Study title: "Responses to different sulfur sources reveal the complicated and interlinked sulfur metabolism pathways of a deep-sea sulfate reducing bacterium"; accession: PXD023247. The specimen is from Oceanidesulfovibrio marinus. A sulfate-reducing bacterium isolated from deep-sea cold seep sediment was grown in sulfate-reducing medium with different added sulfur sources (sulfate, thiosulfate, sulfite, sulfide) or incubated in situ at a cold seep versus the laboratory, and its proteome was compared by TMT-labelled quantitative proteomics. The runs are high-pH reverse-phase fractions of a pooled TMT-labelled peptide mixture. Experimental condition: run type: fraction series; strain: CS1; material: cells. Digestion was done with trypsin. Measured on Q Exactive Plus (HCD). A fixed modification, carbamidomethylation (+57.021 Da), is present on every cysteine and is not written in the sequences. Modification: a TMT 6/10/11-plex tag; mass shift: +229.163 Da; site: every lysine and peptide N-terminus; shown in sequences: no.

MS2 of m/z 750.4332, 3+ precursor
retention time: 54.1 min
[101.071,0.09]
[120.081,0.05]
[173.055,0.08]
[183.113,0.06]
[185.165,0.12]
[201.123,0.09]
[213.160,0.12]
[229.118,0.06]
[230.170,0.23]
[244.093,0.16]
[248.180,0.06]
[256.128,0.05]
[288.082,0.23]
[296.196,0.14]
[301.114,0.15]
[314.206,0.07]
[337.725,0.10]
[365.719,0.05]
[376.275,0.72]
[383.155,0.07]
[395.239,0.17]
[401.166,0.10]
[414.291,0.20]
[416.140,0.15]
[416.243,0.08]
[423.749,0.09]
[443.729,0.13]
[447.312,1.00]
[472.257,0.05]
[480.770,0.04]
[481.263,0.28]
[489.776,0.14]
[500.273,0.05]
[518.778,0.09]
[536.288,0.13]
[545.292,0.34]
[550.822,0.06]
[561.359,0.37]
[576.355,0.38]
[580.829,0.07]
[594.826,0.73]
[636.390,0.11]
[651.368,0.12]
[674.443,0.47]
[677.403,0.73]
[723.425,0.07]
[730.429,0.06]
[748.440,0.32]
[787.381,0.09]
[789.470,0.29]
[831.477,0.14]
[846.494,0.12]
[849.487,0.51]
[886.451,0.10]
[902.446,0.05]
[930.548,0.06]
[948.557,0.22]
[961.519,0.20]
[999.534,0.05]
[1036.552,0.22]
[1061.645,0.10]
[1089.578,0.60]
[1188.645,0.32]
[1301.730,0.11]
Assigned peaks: y1 +K at 376.275, y2 +A at 447.312, y3 +E at 576.355, y4 +T at 677.403, y5 +A at 748.440, y6 +T at 849.487, y7 +V at 948.557, y8 +L at 1061.645, b2 +AI at 414.291, b3 +F at 561.359, b4 +L at 674.443, b5 +D at 789.470, b6 +G at 846.494, b7 +D at 961.519, b8 +Q at 1089.578, b9 +V at 1188.645, b10 +L at 1301.730, y5-H2O at 730.429, y5-H2O++ at 365.719, y6-H2O at 831.477, y6-H2O++ at 416.243, y7-H2O at 930.548, internal-DG at 173.055, internal-VT-H2O at 183.113, internal-VL-CO at 185.165, internal-VT at 201.123, internal-VL at 213.160, internal-LD at 229.118, internal-DQ at 244.093, internal-DGD at 288.082, internal-LVT-H2O at 296.196, internal-GDQ at 301.114, internal-LVT at 314.206, internal-LDGD at 401.166, internal-DGDQ at 416.140, imm Q at 101.071, imm F at 120.081, cleaved tag at 230.170
Candidate: AIFLDGDQVLVTATEAK
Assignment confidence: very strong, 99%
PTMs: only the fixed ones; Precursor mass error: +2.5 ppm; Explained intensity: 72%; Bonds covered: 15 of 16; Protein's organism: Oceanidesulfovibrio marinus; Neutral mass: 2248.278 Da; Order not shown by the fragments: A1-I2